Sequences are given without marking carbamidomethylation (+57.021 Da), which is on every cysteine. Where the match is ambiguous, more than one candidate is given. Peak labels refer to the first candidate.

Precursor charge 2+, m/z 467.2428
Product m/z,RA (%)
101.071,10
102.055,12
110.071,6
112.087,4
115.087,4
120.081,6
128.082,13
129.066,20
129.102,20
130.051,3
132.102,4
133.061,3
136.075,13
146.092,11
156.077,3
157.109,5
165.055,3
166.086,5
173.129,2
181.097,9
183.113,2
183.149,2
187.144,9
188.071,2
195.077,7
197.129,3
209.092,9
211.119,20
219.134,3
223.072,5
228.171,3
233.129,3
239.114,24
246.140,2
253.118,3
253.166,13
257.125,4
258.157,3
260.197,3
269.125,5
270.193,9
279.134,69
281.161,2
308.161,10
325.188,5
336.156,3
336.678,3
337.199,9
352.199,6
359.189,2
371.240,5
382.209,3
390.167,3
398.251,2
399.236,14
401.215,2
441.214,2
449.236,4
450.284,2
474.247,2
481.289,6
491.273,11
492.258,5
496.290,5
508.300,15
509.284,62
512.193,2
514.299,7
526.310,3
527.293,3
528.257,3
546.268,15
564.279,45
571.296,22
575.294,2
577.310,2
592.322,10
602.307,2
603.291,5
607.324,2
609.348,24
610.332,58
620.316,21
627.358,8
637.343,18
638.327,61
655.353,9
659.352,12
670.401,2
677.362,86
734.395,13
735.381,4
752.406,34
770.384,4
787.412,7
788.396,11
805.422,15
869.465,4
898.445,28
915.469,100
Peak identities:
mz,ion
279.134,y2
564.279,y4
677.362,y5
805.422,y6
257.125,b2
526.310,b4
655.353,b5
752.406,b6
390.167,y3-H2O
546.268,y4-H2O
659.352,y5-H2O
787.412,y6-H2O
788.396,y6-NH3
239.114,b2-H2O
352.199,b3-H2O
508.300,b4-H2O
509.284,b4-NH3
637.343,b5-H2O
638.327,b5-NH3
734.395,b6-H2O
735.381,b6-NH3
101.071,a1
627.358,a5
270.193,int. LR
398.251,int. QLR
399.236,int. LRE
496.290,int. LREP
527.293,int. QLRE
102.055,imm. E
112.087,imm. R-NH3
136.075,imm. Y
Proposed sequence: QQLREPY [99%]
Mods: none
Elemental formula: C41H64N12O13
Calculated mass: 932.4716 Da
Precursor mass error: -0.6 ppm
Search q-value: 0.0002
Source protein: Annexin (nex-1, G5EEA8)
Neutral mass: 932.471 Da
Peptide ends: one end was not made by the enzyme

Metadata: This one is from Caenorhabditis elegans. Peptides were produced with chymotrypsin as the protease.